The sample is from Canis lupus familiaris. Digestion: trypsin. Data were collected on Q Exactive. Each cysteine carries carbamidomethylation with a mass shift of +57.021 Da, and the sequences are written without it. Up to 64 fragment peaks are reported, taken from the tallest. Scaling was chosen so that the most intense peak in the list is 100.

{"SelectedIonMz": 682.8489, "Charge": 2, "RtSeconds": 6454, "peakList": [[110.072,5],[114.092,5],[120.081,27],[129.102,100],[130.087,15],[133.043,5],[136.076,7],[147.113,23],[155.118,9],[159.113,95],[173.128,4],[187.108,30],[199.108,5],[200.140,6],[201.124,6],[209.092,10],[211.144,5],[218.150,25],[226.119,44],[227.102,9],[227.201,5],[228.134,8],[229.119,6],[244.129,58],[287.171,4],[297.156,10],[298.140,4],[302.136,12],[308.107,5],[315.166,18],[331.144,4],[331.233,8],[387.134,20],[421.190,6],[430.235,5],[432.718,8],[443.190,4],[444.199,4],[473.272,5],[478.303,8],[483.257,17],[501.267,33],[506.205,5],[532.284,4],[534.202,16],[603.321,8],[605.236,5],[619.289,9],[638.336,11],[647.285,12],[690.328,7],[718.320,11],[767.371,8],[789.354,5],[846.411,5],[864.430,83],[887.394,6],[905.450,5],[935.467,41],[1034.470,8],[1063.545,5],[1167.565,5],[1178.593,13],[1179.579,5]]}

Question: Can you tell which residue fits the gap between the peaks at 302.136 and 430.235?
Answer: The difference is 128.099, which corresponds to lysine (K), residue mass 128.095.

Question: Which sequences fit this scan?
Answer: SVDKAPECFLAK - secure

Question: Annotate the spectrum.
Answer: imm(F) at 120.081, y1-18 at 129.102, y1-17 at 130.087, imm(C(cam)) at 133.043, y1 at 147.113, a2 at 159.113, b2 at 187.108, PE-28 internal at 199.108, y2-18 at 200.140, y2-17 at 201.124, PE-18 internal at 209.092, y2 at 218.150, PE internal at 227.102, DK internal at 244.129, APE internal at 298.140, b3 at 302.136, CF internal at 308.107, DKA internal at 315.166, y3 at 331.233, PEC internal at 387.134, CFL internal at 421.190, b4 at 430.235, y7^2+ at 432.718, b8^2+ at 444.199, a5 at 473.272, y4 at 478.303, b5-18 at 483.257, b5 at 501.267, y9^2+ at 532.284, PECF internal at 534.202, y5 at 638.336, PECFL internal at 647.285, PECFLA internal at 718.320, y6 at 767.371, y7-18 at 846.411, y7 at 864.430, b8 at 887.394, y8 at 935.467, b9 at 1034.470, y10 at 1178.593